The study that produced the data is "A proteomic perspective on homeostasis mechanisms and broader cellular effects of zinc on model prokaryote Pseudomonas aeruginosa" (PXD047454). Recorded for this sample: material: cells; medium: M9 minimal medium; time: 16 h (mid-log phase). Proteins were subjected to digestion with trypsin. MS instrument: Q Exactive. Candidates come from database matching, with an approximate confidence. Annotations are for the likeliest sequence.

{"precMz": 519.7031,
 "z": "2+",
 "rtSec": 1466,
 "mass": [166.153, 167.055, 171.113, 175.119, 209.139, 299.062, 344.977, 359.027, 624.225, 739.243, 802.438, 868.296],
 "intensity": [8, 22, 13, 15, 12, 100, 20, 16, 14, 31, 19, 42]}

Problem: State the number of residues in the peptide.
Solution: Its length is 8 residues.

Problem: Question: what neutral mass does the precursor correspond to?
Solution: With 1.00728 as the proton mass, (m/z − 1.00728) × 2 = 1037.392 Da.

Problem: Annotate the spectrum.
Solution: y1 = 175.119, y4 = 624.225, y5 = 739.243, y6 = 868.296, b2 = 171.113

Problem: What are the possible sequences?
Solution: {"GIEDC(+57.02)C(+57.02)ER": 0.99}

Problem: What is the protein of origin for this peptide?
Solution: Ribose operon repressor RbsR (rbsR, Q9I2F5), residues 80 to 87.

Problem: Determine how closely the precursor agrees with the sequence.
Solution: Referenced to the computed m/z of 519.7026, the error is +1.0 ppm.

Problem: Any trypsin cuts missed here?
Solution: No site was missed.